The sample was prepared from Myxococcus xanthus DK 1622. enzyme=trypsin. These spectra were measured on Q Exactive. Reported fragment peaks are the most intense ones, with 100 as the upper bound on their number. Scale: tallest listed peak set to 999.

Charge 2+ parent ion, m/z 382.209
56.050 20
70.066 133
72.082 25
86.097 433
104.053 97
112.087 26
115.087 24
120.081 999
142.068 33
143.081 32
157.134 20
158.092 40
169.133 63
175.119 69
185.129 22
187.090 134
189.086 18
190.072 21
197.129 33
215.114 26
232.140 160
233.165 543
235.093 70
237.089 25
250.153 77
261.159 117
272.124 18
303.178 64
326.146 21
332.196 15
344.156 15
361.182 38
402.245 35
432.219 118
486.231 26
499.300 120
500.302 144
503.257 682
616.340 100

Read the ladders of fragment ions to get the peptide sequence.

Precursor m/z 382.209 at 2+ works out to 762.403 Da neutral mass.

Take water plus a proton (19.018) as the start and read the y series from the C-terminus:
y1 175.119: +156.101 = R
y2 232.140: +57.021 = G
y3 361.182: +129.042 = E
y4 432.219: +71.037 = A
y5 503.257: +71.038 = A
y6 616.340: +113.083 = L/I
Last y -> MH+ (whole peptide): 147.07 = F

In the b series, reading runs from the N-terminus and begins at a proton (1.007):
b2 261.159: +260.152 = a mass that would fit F + L/I
b3 332.196: +71.037 = A

The matching peptide is FLAAEGR; 762.402 Da is its calculated mass. The ladders do not distinguish L from I.

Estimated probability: 99%
Peak identities:
175.119	y1
232.140	y2
361.182	y3
432.219	y4
503.257	y5
616.340	y6
261.159	b2
332.196	b3
158.092	y1-NH3
215.114	y2-NH3
344.156	y3-NH3
486.231	y5-NH3
233.165	a2
115.087	internal AA-CO
143.081	internal AA
157.134	internal LA-CO
185.129	internal LA
272.124	internal AAE
86.097	imm(L/I)
112.087	imm(R-NH3)
120.081	imm(F)